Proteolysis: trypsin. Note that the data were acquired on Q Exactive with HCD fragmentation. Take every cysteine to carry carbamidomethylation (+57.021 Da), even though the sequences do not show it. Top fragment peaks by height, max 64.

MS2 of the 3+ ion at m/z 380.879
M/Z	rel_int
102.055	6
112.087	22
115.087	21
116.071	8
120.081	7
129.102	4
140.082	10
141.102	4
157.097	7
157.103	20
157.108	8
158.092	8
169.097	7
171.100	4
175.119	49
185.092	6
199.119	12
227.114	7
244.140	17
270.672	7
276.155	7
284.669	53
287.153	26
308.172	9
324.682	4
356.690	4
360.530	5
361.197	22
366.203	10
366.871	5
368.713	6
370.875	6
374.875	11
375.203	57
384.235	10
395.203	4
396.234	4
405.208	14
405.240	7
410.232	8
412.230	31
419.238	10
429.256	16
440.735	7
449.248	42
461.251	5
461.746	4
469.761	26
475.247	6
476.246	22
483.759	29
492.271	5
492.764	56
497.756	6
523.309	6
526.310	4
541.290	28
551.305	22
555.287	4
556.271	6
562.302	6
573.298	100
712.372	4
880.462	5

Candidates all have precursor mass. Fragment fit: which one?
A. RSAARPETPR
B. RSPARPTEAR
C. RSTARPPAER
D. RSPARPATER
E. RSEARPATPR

D = RSPARPATER.

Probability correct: 99%
Peak labels: y5 (573.298), p-NH3^3+ (375.203), y9^2+ (492.764), b5^2+ (284.669), y1 (175.119), y8^2+ (449.248), b4 (412.230), b9^2+ (483.759), y5^2+ (287.153), imm R-NH3 (112.087), y4 (476.246), b5-NH3 (551.305), b2 (244.140), y3 (405.208), p-H2O^3+ (374.875), b8^2+ (419.238), a4 (384.235), b8-H2O^2+ (410.232), y1-NH3 (158.092), y1-H2O (157.108), b2-NH3 (227.114), int(PA) (169.097), int(SP-CO) (157.097), y8-NH3^2+ (440.735), b5-NH3^2+ (276.155), int(SP) (185.092), y5-NH3 (556.271), b9-NH3^2+ (475.247), b7^2+ (368.713), imm E (102.055), y8-NH3 (880.462), int(PA-CO) (141.102), b6-NH3^2+ (324.682), y6-NH3^2+ (356.690), b4-NH3 (395.203), int(ARPA) (396.234), y5-H2O (555.287), y6-NH3 (712.372), b3^2+ (171.100)